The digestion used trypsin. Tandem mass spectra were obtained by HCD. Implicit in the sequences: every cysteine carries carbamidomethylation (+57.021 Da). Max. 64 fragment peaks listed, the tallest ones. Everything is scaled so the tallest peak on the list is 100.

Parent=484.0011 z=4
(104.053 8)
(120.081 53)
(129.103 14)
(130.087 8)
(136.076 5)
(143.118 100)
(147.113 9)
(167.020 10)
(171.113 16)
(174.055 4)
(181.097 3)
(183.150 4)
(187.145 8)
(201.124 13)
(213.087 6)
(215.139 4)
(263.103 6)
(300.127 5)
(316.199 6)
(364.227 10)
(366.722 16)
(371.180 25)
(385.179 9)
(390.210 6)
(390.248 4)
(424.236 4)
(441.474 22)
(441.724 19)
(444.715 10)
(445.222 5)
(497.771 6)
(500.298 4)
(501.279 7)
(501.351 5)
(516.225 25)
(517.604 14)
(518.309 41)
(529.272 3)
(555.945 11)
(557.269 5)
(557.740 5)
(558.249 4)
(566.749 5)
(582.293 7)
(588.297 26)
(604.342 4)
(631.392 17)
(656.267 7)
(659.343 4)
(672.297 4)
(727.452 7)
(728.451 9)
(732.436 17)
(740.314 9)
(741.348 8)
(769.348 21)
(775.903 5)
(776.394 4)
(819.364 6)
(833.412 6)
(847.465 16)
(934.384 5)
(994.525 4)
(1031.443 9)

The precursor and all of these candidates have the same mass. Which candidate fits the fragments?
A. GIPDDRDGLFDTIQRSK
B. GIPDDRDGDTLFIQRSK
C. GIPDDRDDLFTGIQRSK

A, namely GIPDDRDGLFDTIQRSK. b and y ion matches: 19 for A, 13 for B and 13 for C.

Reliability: 99%
Matched peaks:
m/z 120.08: imm F
m/z 129.10: y1-H2O
m/z 130.09: y1-NH3
m/z 143.12: a2
m/z 147.11: y1
m/z 171.11: b2
m/z 187.15: TI-CO internal
m/z 213.09: PD internal
m/z 215.14: TI internal
m/z 263.10: FD internal
m/z 316.20: y5++
m/z 366.72: y6++
m/z 385.18: b7++
m/z 390.25: y3
m/z 424.24: y7++
m/z 441.47: y15++++
m/z 441.72: y15++++ M+1
m/z 497.77: y8++
m/z 500.30: y4-H2O
m/z 501.28: y4-NH3
m/z 517.60: y13+++
m/z 518.31: y4
m/z 555.95: y14+++
m/z 588.30: y15+++
m/z 631.39: y5
m/z 656.27: PDDRDG internal
m/z 732.44: y6
m/z 769.35: b7
m/z 775.90: y13++
m/z 833.41: y14++
m/z 847.47: y7
m/z 994.53: y8